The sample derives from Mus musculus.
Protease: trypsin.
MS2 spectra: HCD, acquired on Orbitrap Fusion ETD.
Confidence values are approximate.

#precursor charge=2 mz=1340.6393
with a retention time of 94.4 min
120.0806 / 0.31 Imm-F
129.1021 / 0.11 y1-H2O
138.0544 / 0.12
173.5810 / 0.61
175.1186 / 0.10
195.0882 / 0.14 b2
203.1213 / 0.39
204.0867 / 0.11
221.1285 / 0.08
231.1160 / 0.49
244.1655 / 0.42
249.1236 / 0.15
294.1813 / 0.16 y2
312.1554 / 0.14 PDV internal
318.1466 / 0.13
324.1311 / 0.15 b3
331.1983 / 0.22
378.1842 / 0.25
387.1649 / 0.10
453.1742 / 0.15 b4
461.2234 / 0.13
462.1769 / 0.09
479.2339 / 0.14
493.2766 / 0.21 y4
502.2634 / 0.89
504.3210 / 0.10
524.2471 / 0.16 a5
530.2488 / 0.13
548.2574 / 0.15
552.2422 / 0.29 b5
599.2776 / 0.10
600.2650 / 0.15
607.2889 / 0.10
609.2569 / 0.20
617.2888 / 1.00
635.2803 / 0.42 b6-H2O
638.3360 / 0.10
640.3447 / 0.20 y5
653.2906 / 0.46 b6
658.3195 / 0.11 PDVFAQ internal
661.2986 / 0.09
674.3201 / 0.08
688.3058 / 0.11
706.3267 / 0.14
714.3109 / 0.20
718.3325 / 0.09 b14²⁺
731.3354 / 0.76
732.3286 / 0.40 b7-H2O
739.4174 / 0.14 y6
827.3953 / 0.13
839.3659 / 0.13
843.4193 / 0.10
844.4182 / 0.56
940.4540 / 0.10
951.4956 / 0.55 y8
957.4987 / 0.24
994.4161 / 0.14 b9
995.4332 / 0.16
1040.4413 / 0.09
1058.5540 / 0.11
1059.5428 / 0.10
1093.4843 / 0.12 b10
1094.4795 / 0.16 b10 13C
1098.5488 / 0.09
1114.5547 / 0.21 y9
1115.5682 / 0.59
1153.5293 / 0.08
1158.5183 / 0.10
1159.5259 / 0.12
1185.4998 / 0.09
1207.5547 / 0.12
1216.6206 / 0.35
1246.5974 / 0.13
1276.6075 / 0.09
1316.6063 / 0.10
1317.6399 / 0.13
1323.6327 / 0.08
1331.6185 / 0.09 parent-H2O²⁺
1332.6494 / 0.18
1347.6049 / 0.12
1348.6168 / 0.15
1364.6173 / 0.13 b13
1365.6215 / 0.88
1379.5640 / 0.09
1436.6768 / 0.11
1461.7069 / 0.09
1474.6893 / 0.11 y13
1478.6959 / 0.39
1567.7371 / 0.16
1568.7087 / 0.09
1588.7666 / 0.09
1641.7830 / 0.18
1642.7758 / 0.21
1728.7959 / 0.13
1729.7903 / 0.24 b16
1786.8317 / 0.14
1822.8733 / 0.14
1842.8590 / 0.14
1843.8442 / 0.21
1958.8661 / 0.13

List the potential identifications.
HGEEVTPEDVLSAAMYPDVFAQFK, probability 99%

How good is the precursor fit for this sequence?
The m/z calculates to 1340.6336, so the error is +4.2 ppm.

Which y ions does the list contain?
y2, y4, y5, y6, y8, y9 and y13.

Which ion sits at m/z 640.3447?
It is y5 at m/z 640.3447: the last 5 residues (FAQFK), charge 1+.